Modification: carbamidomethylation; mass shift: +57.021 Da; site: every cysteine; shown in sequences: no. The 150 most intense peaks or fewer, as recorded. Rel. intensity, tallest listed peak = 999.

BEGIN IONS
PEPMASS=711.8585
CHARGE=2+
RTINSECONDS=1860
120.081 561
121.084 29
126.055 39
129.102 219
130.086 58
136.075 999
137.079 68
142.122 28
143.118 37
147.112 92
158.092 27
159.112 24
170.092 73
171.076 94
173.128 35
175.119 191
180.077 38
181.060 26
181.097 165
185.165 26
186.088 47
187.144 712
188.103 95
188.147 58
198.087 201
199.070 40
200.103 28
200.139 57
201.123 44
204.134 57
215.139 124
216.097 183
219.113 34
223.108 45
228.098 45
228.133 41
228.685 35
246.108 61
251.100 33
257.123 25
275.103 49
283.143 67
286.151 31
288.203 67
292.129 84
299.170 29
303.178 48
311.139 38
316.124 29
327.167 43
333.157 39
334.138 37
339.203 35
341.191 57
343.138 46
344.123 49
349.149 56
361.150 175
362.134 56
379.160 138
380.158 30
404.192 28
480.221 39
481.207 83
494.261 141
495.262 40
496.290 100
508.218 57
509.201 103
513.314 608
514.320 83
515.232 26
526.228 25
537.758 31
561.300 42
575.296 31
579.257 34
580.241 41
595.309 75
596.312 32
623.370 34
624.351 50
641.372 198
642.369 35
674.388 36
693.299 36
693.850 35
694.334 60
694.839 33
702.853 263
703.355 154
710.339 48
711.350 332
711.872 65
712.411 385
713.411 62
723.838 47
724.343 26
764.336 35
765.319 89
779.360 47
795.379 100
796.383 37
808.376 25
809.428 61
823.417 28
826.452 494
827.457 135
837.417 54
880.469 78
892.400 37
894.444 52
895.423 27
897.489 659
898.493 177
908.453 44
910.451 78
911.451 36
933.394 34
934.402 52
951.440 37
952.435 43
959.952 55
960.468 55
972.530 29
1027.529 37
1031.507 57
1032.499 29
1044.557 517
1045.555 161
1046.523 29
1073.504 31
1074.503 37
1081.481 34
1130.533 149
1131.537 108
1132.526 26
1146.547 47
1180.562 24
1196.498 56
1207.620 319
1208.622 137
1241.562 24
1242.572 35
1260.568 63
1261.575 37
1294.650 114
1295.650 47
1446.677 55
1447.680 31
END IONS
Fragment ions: 175.119 is y1, 303.178 is y2, 513.314 is y4, 641.372 is y5, 826.452 is y7, 897.489 is y8, 1044.557 is y9, 1207.620 is y10, 1294.650 is y11, 216.097 is b2, 379.160 is b3, 526.228 is b4, 158.092 is y1-NH3, 286.151 is y2-NH3, 496.290 is y4-NH3, 624.351 is y5-NH3, 809.428 is y7-NH3, 880.469 is y8-NH3, 1027.529 is y9-NH3, 198.087 is b2-H2O, 199.070 is b2-NH3, 361.150 is b3-H2O, 362.134 is b3-NH3, 508.218 is b4-H2O, 509.201 is b4-NH3, 579.257 is b5-H2O, 580.241 is b5-NH3, 693.299 is b6-H2O, 764.336 is b7-H2O, 765.319 is b7-NH3, 892.400 is b8-H2O, 188.103 is a2, 702.853 is p-H2O^2, 186.088 is int. AN, 200.103 is int. AQ, 219.113 is int. FA, 223.108 is int. SY-CO, 251.100 is int. SY, 257.123 is int. ANA, 283.143 is int. YF-CO, 311.139 is int. YF, 333.157 is int. FAN, 339.203 is int. QPL, 404.192 is int. FANA, 120.081 is immonium F, 136.075 is immonium Y, 121.084 is immonium F iso1, 137.079 is immonium Y iso1, 514.320 is y4 iso1, 703.355 is p-H2O^2 iso1, 827.457 is y7 iso1, 898.493 is y8 iso1, 1045.555 is y9 iso1, 1208.622 is y10 iso1, 1295.650 is y11 iso1
Top candidate: QSYFANAQPLQR, very high
Calculated mass: 1421.7052 Da | Explained intensity: 57% | Cleavages seen: 9 of 11 | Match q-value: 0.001 | Observed mass: 1421.702 Da | Stretches of unproven order: N6-A7, P9-L10

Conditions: enzyme=trypsin. Recorded with HCD fragmentation (instrument: Q Exactive HF).